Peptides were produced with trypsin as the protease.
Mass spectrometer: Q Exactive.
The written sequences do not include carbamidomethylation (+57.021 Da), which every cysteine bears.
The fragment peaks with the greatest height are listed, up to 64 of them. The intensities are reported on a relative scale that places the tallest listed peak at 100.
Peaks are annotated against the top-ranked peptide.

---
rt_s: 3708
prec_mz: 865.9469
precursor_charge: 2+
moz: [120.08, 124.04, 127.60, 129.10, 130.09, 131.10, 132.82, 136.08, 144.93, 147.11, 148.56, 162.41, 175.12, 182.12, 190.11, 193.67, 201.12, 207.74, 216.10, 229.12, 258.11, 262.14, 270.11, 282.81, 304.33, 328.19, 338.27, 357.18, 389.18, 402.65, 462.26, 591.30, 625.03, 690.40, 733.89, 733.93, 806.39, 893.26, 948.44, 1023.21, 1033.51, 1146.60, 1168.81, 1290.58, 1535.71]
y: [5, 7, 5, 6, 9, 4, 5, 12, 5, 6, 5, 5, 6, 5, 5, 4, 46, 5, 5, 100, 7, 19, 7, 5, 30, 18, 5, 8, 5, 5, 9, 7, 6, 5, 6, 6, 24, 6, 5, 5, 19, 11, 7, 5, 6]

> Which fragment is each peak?
y1+ at 147.11, y2+ at 262.14, y4+ at 462.26, y5+ at 591.30, y7+ at 806.39, y9+ at 1033.51, y10+ at 1146.60, b2+ at 229.12, b3+ at 328.19, y1-H2O+ at 129.10, y1-NH3+ at 130.09, a2+ at 201.12, internal-SQ at 216.10, internal-EQ at 258.11, internal-VEQ at 357.18

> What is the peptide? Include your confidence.
VEVEQLNLSQETVDK
P(correct): 0.99